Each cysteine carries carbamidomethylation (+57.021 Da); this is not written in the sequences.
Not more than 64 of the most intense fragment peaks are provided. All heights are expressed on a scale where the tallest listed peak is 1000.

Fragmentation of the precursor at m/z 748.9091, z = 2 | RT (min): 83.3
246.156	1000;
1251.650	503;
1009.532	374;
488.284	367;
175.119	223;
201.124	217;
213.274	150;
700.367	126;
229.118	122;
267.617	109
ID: DLAELVRPDLEAR - very likely
Modified residues: none | Share of listed intensity explained: 92% | Bonds covered: 5 of 12 | Observed mass: 1495.804 Da | Order not shown by the fragments: D1-L2, A3-R7, P8-D9, L10-E11
Labelled peaks: 246.156 -> y2, 1251.650 -> b11, 1009.532 -> b9, 488.284 -> y4, 175.119 -> y1, 201.124 -> a2, 700.367 -> y6, 229.118 -> b2

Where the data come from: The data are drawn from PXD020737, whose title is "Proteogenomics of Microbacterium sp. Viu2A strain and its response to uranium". The origin of the sample is Microbacterium sp. Sample conditions: strain: Viu2A. The proteins had been digested by trypsin. Which instrument? Q Exactive HF.